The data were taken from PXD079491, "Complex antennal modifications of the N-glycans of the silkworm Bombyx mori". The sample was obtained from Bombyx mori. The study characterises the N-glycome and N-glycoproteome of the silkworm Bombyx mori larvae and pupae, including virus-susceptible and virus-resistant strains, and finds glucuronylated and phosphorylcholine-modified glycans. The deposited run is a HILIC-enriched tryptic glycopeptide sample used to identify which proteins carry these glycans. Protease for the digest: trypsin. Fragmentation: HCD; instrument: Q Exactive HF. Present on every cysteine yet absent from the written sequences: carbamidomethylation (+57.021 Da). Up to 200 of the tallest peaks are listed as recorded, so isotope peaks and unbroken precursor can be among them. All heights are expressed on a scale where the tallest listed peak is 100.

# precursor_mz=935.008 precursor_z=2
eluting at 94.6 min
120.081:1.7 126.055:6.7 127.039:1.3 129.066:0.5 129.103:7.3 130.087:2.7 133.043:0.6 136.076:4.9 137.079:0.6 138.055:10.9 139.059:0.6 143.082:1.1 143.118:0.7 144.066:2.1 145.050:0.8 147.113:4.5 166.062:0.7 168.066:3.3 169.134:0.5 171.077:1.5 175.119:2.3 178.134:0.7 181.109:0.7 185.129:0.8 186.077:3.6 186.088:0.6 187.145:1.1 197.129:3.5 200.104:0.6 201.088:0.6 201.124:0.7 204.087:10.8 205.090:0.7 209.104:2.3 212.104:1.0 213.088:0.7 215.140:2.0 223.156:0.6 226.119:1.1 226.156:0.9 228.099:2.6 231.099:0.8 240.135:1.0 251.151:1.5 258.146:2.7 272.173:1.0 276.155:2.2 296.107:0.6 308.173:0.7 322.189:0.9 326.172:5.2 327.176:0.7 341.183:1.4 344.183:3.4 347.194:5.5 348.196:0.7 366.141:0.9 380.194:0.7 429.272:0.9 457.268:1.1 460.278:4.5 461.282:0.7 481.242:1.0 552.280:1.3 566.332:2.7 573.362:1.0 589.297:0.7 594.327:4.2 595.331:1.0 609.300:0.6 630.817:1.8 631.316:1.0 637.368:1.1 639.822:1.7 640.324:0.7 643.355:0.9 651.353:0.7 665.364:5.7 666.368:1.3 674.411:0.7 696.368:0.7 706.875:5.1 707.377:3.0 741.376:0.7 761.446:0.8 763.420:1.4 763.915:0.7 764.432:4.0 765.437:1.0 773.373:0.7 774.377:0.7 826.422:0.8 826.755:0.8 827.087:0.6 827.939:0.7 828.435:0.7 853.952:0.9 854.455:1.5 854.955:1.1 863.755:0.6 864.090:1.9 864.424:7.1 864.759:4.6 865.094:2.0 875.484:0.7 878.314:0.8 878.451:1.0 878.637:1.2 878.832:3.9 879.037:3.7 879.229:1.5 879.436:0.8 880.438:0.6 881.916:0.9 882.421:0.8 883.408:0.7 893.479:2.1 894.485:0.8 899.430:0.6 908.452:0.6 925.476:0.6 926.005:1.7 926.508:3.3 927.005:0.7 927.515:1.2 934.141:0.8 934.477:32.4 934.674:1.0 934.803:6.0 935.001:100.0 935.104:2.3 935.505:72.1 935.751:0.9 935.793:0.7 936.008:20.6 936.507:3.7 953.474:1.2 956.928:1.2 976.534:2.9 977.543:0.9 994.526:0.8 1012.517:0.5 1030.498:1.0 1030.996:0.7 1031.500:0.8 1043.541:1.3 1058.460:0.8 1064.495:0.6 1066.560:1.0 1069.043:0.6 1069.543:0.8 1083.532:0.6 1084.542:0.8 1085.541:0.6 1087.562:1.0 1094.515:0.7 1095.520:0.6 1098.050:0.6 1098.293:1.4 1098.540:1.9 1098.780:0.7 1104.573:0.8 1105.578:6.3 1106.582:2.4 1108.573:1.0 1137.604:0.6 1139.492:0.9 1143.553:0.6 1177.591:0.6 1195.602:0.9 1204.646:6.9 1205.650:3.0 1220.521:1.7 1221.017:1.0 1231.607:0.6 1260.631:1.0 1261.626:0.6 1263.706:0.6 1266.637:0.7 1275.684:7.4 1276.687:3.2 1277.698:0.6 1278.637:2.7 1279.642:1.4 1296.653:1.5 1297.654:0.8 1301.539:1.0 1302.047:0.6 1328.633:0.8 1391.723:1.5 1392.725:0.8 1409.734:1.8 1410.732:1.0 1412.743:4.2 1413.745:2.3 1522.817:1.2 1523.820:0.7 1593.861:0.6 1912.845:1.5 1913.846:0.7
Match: ITEIHAVETNSTIIAEK
Confidence in the match: 0.99
PTMs: none
Chemical formula: C81H137N21O29
Intensity explained: 65%
Observed mass: 1868.001 Da
Termini: one end was not made by the enzyme
Peak labels: 147.113 -> y1, 276.155 -> y2, 347.194 -> y3, 460.278 -> y4, 573.362 -> y5, 674.411 -> y6, 761.446 -> y7, 875.484 -> y8, 976.534 -> y9, 1105.578 -> y10, 1204.646 -> y11, 1275.684 -> y12, 1412.743 -> y13, 706.875 -> y13 2+, 763.420 -> y14 2+, 827.939 -> y15 2+, 215.140 -> b2, 344.183 -> b3, 457.268 -> b4, 594.327 -> b5, 665.364 -> b6, 764.432 -> b7, 893.479 -> b8, 994.526 -> b9, 1108.573 -> b10, 1195.602 -> b11, 1296.653 -> b12, 1409.734 -> b13, 1522.817 -> b14, 1593.861 -> b15, 129.103 -> y1-H2O, 130.087 -> y1-NH3, 258.146 -> y2-H2O, 1087.562 -> y10-H2O, 197.129 -> b2-H2O, 326.172 -> b3-H2O, 1177.591 -> b11-H2O, 589.297 -> b11-H2O 2+, 1278.637 -> b12-H2O, 639.822 -> b12-H2O 2+, 1391.723 -> b13-H2O, 696.368 -> b13-H2O 2+, 187.145 -> a2, 429.272 -> a4, 566.332 -> a5, 637.368 -> a6, 926.005 -> parent-H2O 2+, 935.001 -> parent 2+, 181.109 -> internal HA-CO, 185.129 -> internal IA, 201.088 -> internal AE, 209.104 -> internal HA, 213.088 -> internal TE-H2O, 223.156 -> internal IH-CO, 231.099 -> internal TE, 251.151 -> internal IH, 308.173 -> internal HAV, 322.189 -> internal IHA, 380.194 -> internal EIH, 481.242 -> internal TEIH, 327.176 -> b3-H2O 13C, 348.196 -> y3 13C, 461.282 -> y4 13C, 595.331 -> b5 13C, 640.324 -> b12-H2O 2+ 13C, 666.368 -> b6 13C, 707.377 -> y13 2+ 13C, 763.915 -> y14 2+ 13C, 765.437 -> b7 13C, 828.435 -> y15 2+ 13C, 894.485 -> b8 13C, 926.508 -> parent-H2O 2+ 13C, 927.005 -> parent-H2O 2+ 13C2, 935.505 -> parent 2+ 13C, 936.008 -> parent 2+ 13C2, 936.507 -> parent 2+ 13C3, 977.543 -> y9 13C, 1106.582 -> y10 13C, 1205.650 -> y11 13C, 1276.687 -> y12 13C, 1277.698 -> y12 13C2, 1279.642 -> b12-H2O 13C, 1297.654 -> b12 13C, 1392.725 -> b13-H2O 13C, 1410.732 -> b13 13C, 1413.745 -> y13 13C, 1523.820 -> b14 13C